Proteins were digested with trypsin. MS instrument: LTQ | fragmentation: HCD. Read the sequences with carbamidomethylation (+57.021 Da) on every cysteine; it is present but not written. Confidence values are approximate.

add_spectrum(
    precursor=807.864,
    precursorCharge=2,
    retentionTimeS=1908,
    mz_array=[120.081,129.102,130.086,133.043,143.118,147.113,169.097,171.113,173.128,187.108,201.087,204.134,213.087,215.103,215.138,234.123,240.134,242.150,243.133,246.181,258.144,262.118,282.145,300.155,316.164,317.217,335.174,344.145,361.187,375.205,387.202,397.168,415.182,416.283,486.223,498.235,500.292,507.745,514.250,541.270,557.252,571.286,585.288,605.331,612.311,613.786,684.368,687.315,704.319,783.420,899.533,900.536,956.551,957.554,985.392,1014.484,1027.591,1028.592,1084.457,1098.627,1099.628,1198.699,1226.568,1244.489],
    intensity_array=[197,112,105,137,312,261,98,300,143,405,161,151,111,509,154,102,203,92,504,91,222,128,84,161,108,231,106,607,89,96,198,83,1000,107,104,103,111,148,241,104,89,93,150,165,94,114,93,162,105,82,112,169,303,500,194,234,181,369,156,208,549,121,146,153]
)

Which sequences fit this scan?
AVSLCVEDQDYMGK
Confidence in the match: 0.99

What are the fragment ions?
y1-H2O 129.102 | y1-NH3 130.086 | immonium C(cam) 133.043 | a2 143.118 | y1 147.113 | b2 171.113 | y2-NH3 187.108 | y2 204.134 | b3-H2O 240.134 | b3 258.144 | y3 335.174 | y4 498.235 | b6-H2O 612.311 | y8 985.392 | y9 1084.457 | y10 1244.489
Further peaks fit a co-eluting peptide: DVEAVAAGGGVQAAVAVK, charge 2, m/z 806.44; its peaks: b2 215.103 | y2 246.181 | y3 317.217 | b3 344.145 | b4 415.182 | y4 416.283 | b5 514.250 | b6 585.288 | y10 899.533 | y11 956.551 | y12 1027.591 | y13 1098.627